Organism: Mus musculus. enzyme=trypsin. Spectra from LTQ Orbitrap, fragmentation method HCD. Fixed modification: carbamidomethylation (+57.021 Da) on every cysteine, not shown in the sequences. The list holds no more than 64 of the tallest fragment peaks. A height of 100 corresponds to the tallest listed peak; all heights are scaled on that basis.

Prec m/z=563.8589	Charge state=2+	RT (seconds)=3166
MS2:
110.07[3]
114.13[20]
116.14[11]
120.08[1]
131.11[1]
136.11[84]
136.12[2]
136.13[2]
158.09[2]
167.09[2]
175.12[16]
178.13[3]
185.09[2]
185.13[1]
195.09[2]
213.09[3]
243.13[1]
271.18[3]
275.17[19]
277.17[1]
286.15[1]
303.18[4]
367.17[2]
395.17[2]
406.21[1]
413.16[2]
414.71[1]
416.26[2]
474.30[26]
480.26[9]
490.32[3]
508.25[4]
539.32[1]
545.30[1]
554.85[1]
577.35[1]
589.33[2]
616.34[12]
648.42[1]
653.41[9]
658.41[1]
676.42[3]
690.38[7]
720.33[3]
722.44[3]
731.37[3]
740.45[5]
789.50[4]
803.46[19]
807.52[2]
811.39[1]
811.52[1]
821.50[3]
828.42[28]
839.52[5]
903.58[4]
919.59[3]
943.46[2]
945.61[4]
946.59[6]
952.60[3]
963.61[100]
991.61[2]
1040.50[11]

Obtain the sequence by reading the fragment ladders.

Neutral precursor mass: 1125.703 Da, from m/z 563.8589 at charge 2+.

The y ions, taken from the C-terminus, build up from water plus a proton (19.018):
y1 175.12: +156.10 = R
y? 474.30: +299.18 = maybe L/I + W; order not shown
y? 589.33: +115.03 = D
y? 690.38: +101.05 = T
y? 803.46: +113.08 = L/I
y? 963.61: +160.15 = K(+32.06)
Step from the last y ion to MH+: 163.10 = M with the terminal +32.06

b series, N-terminal end first, starting from the mass of a proton (1.007):
b? 653.41: +652.40 = a gap that this step does not resolve
b? 740.45: +87.04 = S
b? 839.52: +99.07 = V
b? 952.60: +113.08 = L/I
Taking water and the last b ion from MH+ leaves 156.10 = R

Peptide: [Dimethyl:2H(4)]-MK[Dimethyl:2H(4)]LTDSVLR | calculated mass: 1125.703 Da. The steps do not tell L from I, so the letters chosen there are not shown by the ladders.

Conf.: 90%
Ions assigned: {"y1": 175.12, "y4": 474.30, "y5": 589.33, "y6": 690.38, "y7": 803.46, "y8": 963.61, "b5": 653.41, "b6": 740.45, "b7": 839.52, "b8": 952.60, "y1-NH3": 158.09, "y2-NH3": 271.18, "y8-H2O": 945.61, "y8-NH3": 946.59, "b6-H2O": 722.44, "b7-H2O": 821.50, "a1": 136.11, "a7": 811.52, "precursor-H2O(2+)": 554.85, "internal-K[Dimethyl:2H(4)]LTD": 490.32}